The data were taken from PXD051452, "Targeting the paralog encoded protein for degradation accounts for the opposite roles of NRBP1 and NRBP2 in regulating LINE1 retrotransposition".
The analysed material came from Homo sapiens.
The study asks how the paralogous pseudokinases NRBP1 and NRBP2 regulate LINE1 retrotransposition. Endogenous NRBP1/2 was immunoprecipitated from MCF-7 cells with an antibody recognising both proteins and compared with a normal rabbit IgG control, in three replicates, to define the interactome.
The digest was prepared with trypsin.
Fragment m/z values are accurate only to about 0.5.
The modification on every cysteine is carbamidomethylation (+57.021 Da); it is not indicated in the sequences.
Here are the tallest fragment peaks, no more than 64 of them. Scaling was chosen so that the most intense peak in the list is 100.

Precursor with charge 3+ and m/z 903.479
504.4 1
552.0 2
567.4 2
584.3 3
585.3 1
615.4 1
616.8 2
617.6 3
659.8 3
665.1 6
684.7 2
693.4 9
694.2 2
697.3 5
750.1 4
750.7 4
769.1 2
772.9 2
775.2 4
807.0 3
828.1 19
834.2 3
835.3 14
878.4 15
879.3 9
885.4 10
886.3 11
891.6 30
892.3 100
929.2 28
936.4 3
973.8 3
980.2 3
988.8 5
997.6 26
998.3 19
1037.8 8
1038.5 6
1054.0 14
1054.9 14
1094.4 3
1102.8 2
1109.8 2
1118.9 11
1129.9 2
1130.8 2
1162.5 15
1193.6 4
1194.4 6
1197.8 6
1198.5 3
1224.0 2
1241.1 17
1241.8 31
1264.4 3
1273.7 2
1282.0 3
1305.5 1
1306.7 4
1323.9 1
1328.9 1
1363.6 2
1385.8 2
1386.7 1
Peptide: QVSASELHTSGILGPETLRDLAQGTK
Est. probability: 99%
Calculated monoisotopic mass: 2707.4141 Da | Bond coverage: 11 of 25 | Protein: Epiplakin (EPPK1, P58107) | Order not shown by the fragments: Q1-V2, S10-I12, G14-E16, T17-K26
Labelled peaks: 552.0 [y10++] | 584.3 [b6-H2O] | 585.3 [b6-H2O 13C] | 693.4 [y13++] | 750.1 [y14++] | 828.1 [y24+++] | 835.3 [y16++ or b8-NH3] | 878.4 [y17++] | 929.2 [y18++] | 936.4 [b9-NH3] | 997.6 [y19++] | 1054.0 [y20++] | 1102.8 [y10] | 1118.9 [y21++] | 1162.5 [y22++] | 1197.8 [y23++] | 1241.1 [y24++] | 1306.7 [b13-NH3] | 1385.8 [y13] | 1386.7 [y13 13C]